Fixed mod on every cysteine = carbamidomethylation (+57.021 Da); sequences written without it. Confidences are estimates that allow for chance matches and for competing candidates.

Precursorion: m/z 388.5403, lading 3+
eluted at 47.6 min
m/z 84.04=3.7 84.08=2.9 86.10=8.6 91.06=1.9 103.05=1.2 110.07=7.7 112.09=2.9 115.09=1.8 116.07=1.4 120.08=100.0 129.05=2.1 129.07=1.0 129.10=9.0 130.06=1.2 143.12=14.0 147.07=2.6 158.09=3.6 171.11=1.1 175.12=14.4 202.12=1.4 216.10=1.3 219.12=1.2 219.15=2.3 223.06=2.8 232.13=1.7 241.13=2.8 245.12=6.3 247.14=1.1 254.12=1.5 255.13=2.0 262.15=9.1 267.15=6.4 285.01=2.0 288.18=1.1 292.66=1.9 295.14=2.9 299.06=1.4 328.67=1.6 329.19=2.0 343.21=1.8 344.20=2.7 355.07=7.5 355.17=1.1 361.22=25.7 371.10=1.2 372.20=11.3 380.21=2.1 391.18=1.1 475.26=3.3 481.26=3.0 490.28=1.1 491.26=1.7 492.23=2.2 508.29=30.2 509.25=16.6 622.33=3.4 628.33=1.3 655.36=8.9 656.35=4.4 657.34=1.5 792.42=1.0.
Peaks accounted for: 175.12 (y1 +R) | 262.15 (y2 +S) | 361.22 (y3 +V) | 508.29 (y4 +F) | 655.36 (y5 +F) | 792.42 (y6 +H) | 216.10 (b2 +TN) | 372.20 (b3 +R) | 509.25 (b4 +H) | 255.13 (b4^2+) | 328.67 (b5^2+ +F) | 158.09 (y1-17) | 245.12 (y2-17) | 343.21 (y3-18) | 344.20 (y3-17) | 490.28 (y4-18) | 491.26 (y4-17) | 355.17 (b3-17) | 492.23 (b4-17) | 481.26 (a4) | 219.15 (int FV-28) | 247.14 (int FV) | 267.15 (int FF-28) | 295.14 (int FF) | 110.07 (H immonium) | 112.09 (R-17 immonium) | 120.08 (F immonium)
Suggested sequence: TNRHFFVSR 99%
Theoretical neutral mass: 1162.5996 Da
Matched intensity: 73%
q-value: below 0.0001
Species: Leishmania tarentolae
Neutral mass: 1162.599 Da

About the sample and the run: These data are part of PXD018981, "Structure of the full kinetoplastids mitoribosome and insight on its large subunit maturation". Organisms in this study: Leishmania tarentolae and Trypanosoma cruzi cruzi. Peptides were generated by digestion with trypsin. What were the spectra measured on? Q Exactive.